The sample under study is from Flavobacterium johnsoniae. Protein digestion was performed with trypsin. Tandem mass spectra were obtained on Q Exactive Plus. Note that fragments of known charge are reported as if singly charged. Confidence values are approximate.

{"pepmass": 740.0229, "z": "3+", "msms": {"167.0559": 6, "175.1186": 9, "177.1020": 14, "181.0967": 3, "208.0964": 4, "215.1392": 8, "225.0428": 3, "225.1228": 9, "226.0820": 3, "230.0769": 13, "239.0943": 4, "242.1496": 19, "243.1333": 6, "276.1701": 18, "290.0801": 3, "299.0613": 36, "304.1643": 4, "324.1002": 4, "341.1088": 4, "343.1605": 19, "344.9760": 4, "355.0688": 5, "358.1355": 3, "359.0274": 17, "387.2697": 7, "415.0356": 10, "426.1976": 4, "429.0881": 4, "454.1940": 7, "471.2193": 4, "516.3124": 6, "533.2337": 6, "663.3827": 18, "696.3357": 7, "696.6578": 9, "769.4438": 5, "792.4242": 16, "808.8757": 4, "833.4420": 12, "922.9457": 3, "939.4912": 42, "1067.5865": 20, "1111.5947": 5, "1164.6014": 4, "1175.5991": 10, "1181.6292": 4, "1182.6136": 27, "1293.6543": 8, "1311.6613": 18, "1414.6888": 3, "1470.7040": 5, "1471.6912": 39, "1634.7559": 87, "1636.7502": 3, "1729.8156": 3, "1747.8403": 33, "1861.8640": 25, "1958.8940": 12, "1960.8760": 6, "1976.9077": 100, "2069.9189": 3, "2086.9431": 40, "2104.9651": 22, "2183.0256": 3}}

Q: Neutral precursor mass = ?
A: The m/z less the proton mass (1.00728), all multiplied by 3, is 2217.047 Da.

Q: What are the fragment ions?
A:
* 175.1186 = y1
* 387.2697 = y3
* 516.3124 = y4
* 663.3827 = y5
* 792.4242 = y6
* 939.4912 = y7
* 1067.5865 = y8
* 1182.6136 = y9
* 1311.6613 = y10
* 1471.6912 = y11
* 1634.7559 = y12
* 1747.8403 = y13
* 1976.9077 = y15
* 2104.9651 = y16
* 242.1496 = b2
* 471.2193 = b4
* 1164.6014 = y9-H2O
* 1293.6543 = y10-H2O
* 808.8757 = y12-H2O 2+
* 1729.8156 = y13-H2O
* 1958.8940 = y15-H2O
* 2086.9431 = y16-H2O
* 225.1228 = b2-NH3
* 454.1940 = b4-NH3
* 215.1392 = internal EL-CO
* 230.0769 = internal ND
* 243.1333 = internal EL
* 276.1701 = internal KF
* 290.0801 = internal C(+57.02)E
* 324.1002 = internal YC(+57.02)
* 343.1605 = internal NDI
* 358.1355 = internal QND

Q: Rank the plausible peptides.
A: IQNDIYC(+57.02)EN(+0.98)KFEFELVR, very likely, 95%

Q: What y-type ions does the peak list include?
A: y1, y3, y4, y5, y6, y7, y8, y9, y10, y11, y12, y13, y15 and y16.

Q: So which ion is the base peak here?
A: The peak at m/z 1976.9077 comes from y15, that is, the last 15 residues (NDIYCENKFEFELVR), charge 1+.